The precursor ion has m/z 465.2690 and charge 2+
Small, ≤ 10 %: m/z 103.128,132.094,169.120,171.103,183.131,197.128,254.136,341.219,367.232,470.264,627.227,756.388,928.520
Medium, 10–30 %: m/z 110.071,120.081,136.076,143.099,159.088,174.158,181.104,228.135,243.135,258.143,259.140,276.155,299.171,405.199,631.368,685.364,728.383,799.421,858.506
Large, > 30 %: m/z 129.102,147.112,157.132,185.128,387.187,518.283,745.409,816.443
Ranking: {"LANLIEEK": "99%"}
PTMs: none | Elemental formula: C41H72N10O14 | Monoisotopic mass: 928.5229 Da | Matched intensity: 71% | Measured neutral mass: 928.523 Da | Order not shown by the fragments: none
Peak annotations: 129.102 [y1-H2O+], 147.112 [y1+], 157.132 [a2+], 185.128 [b2+], 228.135 [int NL], 243.135 [int IE], 258.143 [y2-H2O+], 276.155 [y2+], 299.171 [b3+], 341.219 [int NLI], 387.187 [y3-H2O+], 405.199 [y3+], 470.264 [int NLIE], 518.283 [y4+], 631.368 [y5+], 728.383 [y6-NH3+], 745.409 [y6+], 799.421 [y7-NH3+], 816.443 [y7+]

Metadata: Enzyme: trypsin.